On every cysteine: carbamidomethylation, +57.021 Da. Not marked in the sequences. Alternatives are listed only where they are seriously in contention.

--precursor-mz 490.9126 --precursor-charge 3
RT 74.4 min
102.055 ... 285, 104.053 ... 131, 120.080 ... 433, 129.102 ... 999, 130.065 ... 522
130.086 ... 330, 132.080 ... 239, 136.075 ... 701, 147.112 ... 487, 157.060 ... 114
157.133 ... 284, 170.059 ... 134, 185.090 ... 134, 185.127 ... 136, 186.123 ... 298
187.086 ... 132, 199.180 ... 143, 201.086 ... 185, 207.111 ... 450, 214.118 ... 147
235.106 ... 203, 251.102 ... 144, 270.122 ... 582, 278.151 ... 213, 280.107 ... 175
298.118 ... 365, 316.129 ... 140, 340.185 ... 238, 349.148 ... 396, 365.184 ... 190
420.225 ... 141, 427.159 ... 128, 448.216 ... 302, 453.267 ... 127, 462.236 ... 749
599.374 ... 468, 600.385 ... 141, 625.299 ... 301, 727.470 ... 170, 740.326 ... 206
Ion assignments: 104.053 (imm M) | 120.080 (imm F) | 129.102 (y1-H2O) | 130.086 (y1-NH3) | 136.075 (imm Y) | 147.112 (y1) | 157.133 (int. AL-CO) | 185.090 (int. PS) | 185.127 (int. AL) | 186.123 (int. NV-CO) | 207.111 (a2) | 214.118 (int. NV) | 235.106 (b2) | 278.151 (y2) | 298.118 (int. PSM-H2O) | 316.129 (int. PSM) | 349.148 (b3) | 365.184 (y3) | 420.225 (a4) | 448.216 (b4) | 462.236 (y4) | 625.299 (y5) | 740.326 (y6)
Rank 1: SFNVVALDYPSMK, probability 0.99
Elemental formula: C67H103N15O20S
Calculated mass: 1469.7225 Da
Bonds covered: 9 of 12
Taxon: Nitrospira moscoviensis
Precursor neutral mass: 1469.716 Da
Order taken from the database: S1-F2, V5-L7

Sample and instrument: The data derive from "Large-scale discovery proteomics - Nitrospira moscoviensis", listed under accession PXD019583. Species: Nitrospira moscoviensis. Conditions of this sample: run type: fraction series; strain: M-1; genome: NZ_CP011801.1; material: cells; medium: NOB mineral salts medium with nitrite; setting: membrane bioreactor, steady state; extract: soluble protein fraction, high pH reversed-phase fractionated; fraction: high pH fraction 6. Cleaved with trypsin. The spectra were recorded on Q Exactive.